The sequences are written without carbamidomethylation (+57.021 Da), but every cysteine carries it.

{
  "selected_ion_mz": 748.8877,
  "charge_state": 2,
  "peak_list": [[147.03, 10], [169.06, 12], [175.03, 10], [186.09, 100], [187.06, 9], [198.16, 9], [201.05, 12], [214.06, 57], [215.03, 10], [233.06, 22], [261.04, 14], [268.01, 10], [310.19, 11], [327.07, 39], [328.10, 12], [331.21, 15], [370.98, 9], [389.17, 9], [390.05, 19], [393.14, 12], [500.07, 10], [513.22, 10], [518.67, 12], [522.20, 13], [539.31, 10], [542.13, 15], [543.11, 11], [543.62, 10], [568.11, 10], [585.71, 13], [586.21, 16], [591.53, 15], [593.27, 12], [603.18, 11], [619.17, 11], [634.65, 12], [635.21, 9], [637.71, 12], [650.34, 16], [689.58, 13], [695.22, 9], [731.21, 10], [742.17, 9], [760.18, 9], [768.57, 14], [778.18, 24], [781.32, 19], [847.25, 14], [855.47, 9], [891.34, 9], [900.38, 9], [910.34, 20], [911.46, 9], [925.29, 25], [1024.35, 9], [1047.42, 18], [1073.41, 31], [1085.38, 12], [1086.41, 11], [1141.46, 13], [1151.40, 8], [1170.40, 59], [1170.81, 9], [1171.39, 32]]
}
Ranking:
1. NVLPYESTAEFVK, firm
Molecular formula: C69H105N15O22 | Calculated mass: 1495.7559 Da | Precursor mass error: +3.3 ppm | Share of listed intensity explained: 38% | From protein: AB hydrolase-1 domain-containing protein (Tery_1561, Q115I3) | Residues: 274-286 | Protein's organism: Trichodesmium erythraeum | Neutral mass: 1495.761 Da | Residues whose order the peaks leave open: N1-V2, S7-T8, F11-V12
Ion assignments: 186.09 (a2); 1170.40 (y10); 214.06 (b2); 327.07 (b3); 1073.41 (y9); 910.34 (y8); 781.32 (y7); 585.71 (y10++); 522.20 (y4); 393.14 (y3); 593.27 (y5); 147.03 (y1); 911.46 (y8 iso1)

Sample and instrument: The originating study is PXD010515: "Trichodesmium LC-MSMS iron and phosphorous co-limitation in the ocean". The sample analysed here came from Trichodesmium erythraeum IMS101. Sample conditions: strain: IMS101. The proteins underwent trypsin digestion. Data were collected on Orbitrap Fusion. Fragment masses are of low resolution, good to about 0.5 m/z.